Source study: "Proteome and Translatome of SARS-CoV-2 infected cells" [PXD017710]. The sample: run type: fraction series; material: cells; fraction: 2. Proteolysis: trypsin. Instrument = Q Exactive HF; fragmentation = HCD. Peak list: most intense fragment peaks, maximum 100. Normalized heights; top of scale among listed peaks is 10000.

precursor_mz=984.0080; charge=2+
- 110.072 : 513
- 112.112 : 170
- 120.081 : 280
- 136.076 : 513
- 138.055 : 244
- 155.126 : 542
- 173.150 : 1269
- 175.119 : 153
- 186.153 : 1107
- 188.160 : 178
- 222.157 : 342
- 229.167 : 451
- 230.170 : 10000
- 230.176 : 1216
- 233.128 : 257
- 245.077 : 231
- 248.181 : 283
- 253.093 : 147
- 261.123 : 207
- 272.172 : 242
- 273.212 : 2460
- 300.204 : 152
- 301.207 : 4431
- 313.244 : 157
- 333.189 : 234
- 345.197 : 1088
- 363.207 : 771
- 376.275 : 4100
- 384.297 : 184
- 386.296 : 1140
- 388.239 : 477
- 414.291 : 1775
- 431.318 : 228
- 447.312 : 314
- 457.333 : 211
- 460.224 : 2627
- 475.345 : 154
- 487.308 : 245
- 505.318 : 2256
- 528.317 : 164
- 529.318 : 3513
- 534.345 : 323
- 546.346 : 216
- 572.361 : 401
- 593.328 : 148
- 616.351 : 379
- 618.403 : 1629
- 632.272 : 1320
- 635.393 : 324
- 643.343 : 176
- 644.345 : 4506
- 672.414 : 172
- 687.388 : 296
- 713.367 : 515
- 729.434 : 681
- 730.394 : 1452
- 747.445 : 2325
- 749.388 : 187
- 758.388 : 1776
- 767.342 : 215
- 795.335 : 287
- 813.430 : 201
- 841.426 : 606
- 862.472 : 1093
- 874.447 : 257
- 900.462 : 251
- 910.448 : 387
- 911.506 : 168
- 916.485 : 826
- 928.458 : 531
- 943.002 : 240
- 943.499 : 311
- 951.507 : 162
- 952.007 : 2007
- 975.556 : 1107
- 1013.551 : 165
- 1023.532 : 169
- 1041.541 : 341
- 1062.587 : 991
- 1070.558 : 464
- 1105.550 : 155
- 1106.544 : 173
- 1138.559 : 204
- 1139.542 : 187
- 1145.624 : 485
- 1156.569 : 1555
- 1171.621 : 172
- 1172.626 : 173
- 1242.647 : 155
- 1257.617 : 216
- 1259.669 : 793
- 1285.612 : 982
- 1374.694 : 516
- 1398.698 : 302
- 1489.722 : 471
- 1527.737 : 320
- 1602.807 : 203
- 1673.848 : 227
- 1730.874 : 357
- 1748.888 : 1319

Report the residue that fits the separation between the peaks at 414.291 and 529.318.
The step is 115.027; aspartate (D) has residue mass 115.027 and matches it.

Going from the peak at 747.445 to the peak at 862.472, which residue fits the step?
It works out to 115.027, which fits aspartate (D) (residue mass 115.027).

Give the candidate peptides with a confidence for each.
[+229.1629]-AIDDNM[+15.9949]SLDEIEK[+229.1629]
Confidence: 99%
Lower-ranked matches: -

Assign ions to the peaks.
y(1) +K[+229.1629] (376.28); y(2) +E (505.32); y(3) +I (618.40); y(4) +E (747.45); y(5) +D (862.47); y(6) +L (975.56); y(7) +S (1062.59); b(1) +[+229.1629]-A (301.21); b(2) +I (414.29); b(3) +D (529.32); b(4) +D (644.35); b(5) +N (758.39); y(2)-18 (487.31); y(4)-18 (729.43); y(8)-64 (1145.62); y(9)-64 (1259.67); y(10)-64 (1374.69); y(11)-64 (1489.72); y(12)-64 (1602.81); b(6)-64 (841.43); b(7)-64 (928.46); b(8)-64 (1041.54); b(9)-64 (1156.57); b(10)-64 (1285.61); b(11)-64 (1398.70); b(12)-64 (1527.74); a(1) (273.21); a(2) (386.30); a(4) (616.35); a(5) (730.39); prec-64(2+) (952.01); internal DE (245.08); cleaved tag (230.17)